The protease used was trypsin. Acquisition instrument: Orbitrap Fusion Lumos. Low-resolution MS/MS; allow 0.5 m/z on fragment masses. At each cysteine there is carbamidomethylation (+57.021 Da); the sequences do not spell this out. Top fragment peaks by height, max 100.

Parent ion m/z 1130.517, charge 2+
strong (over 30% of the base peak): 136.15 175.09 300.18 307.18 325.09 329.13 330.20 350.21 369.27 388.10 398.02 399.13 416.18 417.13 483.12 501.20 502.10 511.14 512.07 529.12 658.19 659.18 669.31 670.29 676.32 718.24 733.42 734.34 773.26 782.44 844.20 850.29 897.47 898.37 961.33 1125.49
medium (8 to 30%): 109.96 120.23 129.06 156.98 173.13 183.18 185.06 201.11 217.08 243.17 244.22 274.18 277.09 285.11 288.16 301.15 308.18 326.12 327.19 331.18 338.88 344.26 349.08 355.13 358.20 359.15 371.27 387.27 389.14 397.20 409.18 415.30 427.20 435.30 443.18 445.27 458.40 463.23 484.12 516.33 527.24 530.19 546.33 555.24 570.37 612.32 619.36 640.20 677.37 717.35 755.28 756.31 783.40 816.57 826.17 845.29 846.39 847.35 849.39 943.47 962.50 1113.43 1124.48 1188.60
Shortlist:
* [-18.0106]-EGCSLEDAVENIDIGGPTM[+15.9949]VR (confidence 75%)
Marked peaks: 175.09 is y1; 274.18 is y2; 619.36 is y5; 676.32 is y6; 733.42 is y7; 961.33 is y9; 1188.60 is y11; 329.13 is b3; 416.18 is b4; 529.12 is b5; 658.19 is b6; 773.26 is b7; 844.20 is b8; 156.98 is y1-18; 398.02 is b4-18; 511.14 is b5-18; 640.20 is b6-18; 755.28 is b7-18; 826.17 is b8-18; 943.47 is b9 or y9-18; 512.07 is b5-18 iso1; 530.19 is b5 iso1; 677.37 is y6 iso1; 845.29 is b8 iso1; 962.50 is y9 iso1